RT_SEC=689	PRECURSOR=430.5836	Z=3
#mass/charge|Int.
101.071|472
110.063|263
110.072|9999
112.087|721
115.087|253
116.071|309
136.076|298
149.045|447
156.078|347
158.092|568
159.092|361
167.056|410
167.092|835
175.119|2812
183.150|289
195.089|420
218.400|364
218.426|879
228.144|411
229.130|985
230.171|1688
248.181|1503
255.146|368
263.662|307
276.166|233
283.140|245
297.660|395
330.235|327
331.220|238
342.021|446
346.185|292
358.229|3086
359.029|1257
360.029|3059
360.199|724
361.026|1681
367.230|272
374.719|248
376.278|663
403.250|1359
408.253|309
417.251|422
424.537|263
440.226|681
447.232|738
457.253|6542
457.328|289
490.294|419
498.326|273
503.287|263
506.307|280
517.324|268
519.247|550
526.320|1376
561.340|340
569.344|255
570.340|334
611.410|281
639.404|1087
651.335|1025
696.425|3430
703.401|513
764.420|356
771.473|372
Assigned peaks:
| m/z | ion |
|---|---|
| 175.119 | y1 |
| 360.199 | y3 |
| 457.253 | y4 |
| 229.130 | y4++ |
| 297.660 | y5++ |
| 651.335 | y6 |
| 764.420 | y7 |
| 358.229 | b1 |
| 526.320 | b3 |
| 639.404 | b4 |
| 696.425 | b5 |
| 417.251 | b6++ |
| 158.092 | y1-NH3 |
| 440.226 | y4-NH3 |
| 330.235 | a1 |
| 498.326 | a3 |
| 611.410 | a4 |
| 167.092 | internal GH-CO |
| 195.089 | internal GH |
| 283.140 | internal PGQ |
| 101.071 | Imm-Q |
| 110.072 | Imm-H |
| 112.087 | Imm-R-NH3 |
| 230.171 | cleaved tag |
Best hit: [TMT6plex]-QPALGHPGQR
Match probability: 99%
Other possibilities: -
Modifications: a TMT 6/10/11-plex tag on the N-terminus
Formula: C53[13C]4H93N18[15N]O15
Error: +6.7 ppm
Explained intensity: 64%
Bonds covered: 7 of 9
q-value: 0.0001
Protein's organism: Rattus norvegicus
Measured neutral mass: 1288.729 Da
Order not shown by the fragments: P2-A3, G8-Q9

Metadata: The sample was taken from Rattus norvegicus. Sample conditions: material: adenohypophysis; multiplexed conditions: negative control and GnRH (gonadorelin) treated. Proteins were digested with trypsin. Fragmentation: HCD; instrument: Q Exactive HF.